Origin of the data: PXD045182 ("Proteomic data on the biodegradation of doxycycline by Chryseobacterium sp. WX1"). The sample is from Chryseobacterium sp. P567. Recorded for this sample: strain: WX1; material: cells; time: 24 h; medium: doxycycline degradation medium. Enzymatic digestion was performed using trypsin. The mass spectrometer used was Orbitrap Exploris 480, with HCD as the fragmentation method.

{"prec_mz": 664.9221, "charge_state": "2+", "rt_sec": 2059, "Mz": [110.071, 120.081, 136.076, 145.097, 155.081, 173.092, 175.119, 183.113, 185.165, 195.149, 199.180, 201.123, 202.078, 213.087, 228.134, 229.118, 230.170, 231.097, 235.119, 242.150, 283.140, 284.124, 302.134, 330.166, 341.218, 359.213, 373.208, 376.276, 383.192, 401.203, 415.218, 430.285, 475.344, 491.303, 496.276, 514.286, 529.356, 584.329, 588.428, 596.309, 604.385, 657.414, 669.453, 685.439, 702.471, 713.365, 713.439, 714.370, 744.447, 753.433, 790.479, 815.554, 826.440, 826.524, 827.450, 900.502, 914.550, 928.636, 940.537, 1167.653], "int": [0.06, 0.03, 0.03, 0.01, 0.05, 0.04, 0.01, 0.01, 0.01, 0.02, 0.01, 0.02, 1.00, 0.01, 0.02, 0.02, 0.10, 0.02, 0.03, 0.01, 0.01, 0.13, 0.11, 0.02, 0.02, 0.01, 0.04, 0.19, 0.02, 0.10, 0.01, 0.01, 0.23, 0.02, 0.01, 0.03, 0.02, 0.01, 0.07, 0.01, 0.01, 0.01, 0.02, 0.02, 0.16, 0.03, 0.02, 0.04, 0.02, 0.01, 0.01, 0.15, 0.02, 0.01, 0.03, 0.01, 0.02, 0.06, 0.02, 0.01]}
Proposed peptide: ATEVIINIVK[TMT6plex]
Confidence: near certain
Mods: a TMT 6/10/11-plex tag on K10
Formula: C58[13C]4H110N13[15N]O17
Theoretical neutral mass: 1327.8278 Da
Observed mass: 1327.830 Da
Identified fragments: 376.28: y1, 475.34: y2, 588.43: y3, 702.47: y4, 815.55: y5, 928.64: y6, 173.09: b2, 302.13: b3, 401.20: b4, 514.29: b5, 685.44: y4-NH3, 155.08: b2-H2O, 284.12: b3-H2O, 383.19: b4-H2O, 496.28: b5-H2O, 145.10: a2, 373.21: a4, 201.12: EV-CO internal, 213.09: TE-H2O internal, 228.13: IN internal, 229.12: EV internal, 231.10: TE internal, 330.17: TEV internal, 341.22: IIN internal, 230.17: tag ion